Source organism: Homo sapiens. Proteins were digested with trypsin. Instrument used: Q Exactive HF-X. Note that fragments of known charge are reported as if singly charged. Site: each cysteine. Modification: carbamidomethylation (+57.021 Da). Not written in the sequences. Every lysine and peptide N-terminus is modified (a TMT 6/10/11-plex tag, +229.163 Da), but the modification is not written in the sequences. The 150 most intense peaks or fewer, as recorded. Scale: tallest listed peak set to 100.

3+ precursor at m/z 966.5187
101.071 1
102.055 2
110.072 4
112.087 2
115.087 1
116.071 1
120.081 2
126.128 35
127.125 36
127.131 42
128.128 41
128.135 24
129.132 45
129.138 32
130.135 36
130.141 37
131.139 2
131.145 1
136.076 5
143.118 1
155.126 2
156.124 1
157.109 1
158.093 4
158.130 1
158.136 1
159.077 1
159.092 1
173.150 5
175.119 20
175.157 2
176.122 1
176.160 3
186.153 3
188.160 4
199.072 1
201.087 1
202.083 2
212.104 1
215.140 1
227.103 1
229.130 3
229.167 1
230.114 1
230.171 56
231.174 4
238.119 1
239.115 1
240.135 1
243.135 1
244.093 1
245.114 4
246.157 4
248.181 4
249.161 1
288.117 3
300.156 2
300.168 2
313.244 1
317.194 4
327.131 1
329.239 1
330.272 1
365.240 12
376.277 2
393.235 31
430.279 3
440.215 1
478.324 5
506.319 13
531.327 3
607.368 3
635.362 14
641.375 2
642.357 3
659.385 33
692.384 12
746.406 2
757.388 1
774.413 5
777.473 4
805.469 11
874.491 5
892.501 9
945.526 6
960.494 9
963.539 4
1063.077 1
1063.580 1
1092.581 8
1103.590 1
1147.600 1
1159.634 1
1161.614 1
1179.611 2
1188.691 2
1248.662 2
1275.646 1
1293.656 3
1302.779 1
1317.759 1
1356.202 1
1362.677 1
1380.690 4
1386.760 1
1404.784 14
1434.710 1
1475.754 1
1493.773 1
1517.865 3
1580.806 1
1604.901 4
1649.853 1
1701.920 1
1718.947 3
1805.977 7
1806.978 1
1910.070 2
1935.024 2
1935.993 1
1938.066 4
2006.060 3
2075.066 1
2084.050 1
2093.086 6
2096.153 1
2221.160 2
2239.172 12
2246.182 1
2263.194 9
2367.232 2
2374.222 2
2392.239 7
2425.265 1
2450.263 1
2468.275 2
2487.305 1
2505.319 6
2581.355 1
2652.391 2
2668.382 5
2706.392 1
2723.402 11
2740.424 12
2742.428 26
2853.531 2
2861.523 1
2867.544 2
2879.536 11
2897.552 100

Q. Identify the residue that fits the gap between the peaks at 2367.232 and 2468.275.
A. A gap of 101.043 fits threonine (T), residue mass 101.048.

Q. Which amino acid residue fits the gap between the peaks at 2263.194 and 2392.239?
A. That is a gap of 129.045, so it matches glutamate (E) (residue mass 129.043).

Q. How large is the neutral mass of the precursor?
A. Subtract 1.00728 from the m/z and multiply the result by 3: 2896.534 Da.

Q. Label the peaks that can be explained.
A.
175.119,y1
246.157,y2
317.194,y3
430.279,y4
531.327,y5
659.385,y6
774.413,y7
960.494,y8
1317.759,y9
1404.784,y10
1517.865,y11
1604.901,y12
1718.947,y13
1805.977,y14
1935.024,y15
2006.060,y16
2093.086,y17
1103.590,y18²⁺
2263.194,y19
2392.239,y20
2505.319,y21
393.235,b1
506.319,b2
635.362,b3
692.384,b4
805.469,b5
892.501,b6
963.539,b7
1092.581,b8
1179.611,b9
1293.656,b10
1380.690,b11
1493.773,b12
1580.806,b13
1938.066,b14
2239.172,b16
2367.232,b17
2468.275,b18
2581.355,b19
2652.391,b20
157.109,y1-H2O
158.093,y1-NH3
229.130,y2-NH3
300.168,y3-NH3
641.375,y6-H2O
642.357,y6-NH3
757.388,y7-NH3
1701.920,y13-NH3
2075.066,y17-H2O
2246.182,y19-NH3
2374.222,y20-H2O
2487.305,y21-H2O
874.491,b6-H2O
945.526,b7-H2O
1275.646,b10-H2O
1362.677,b11-H2O
1475.754,b12-H2O
2221.160,b16-H2O
2450.263,b18-H2O
2706.392,b21-NH3
365.240,a1
478.324,a2
607.368,a3
777.473,a5
1910.070,a14
2897.552,parent
159.077,int SA
201.087,int AE
202.083,int SN
212.104,int QT-H2O
215.140,int TL
230.114,int QT
243.135,int IE
244.093,int DQ
300.156,int IEG
746.406,int SKWD
101.071,immonium Q
102.055,immonium E
112.087,immonium R-NH3
136.076,immonium Y
159.092,immonium W
230.171,cleaved tag
126.128,reporter ion
127.125,reporter ion
127.131,reporter ion
128.128,reporter ion
128.135,reporter ion
129.132,reporter ion
129.138,reporter ion
130.135,reporter ion
130.141,reporter ion
131.139,reporter ion
131.145,reporter ion
176.122,y1 iso1
231.174,cleaved tag iso1
1806.978,y14 iso1

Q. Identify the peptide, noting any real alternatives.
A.
#1 YIEGLSAESNSISKWDQTLAAR: almost certain, 99%

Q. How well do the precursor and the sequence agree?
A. theoretical_mz=966.5185; error=+0.2 ppm.

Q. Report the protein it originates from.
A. Protein polybromo-1 (PBRM1, Q86U86), residues 1613 to 1634.

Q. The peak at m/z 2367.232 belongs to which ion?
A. m/z 2367.232 is b17: the first 17 residues (YIEGLSAESNSISKWDQ), charge 1+.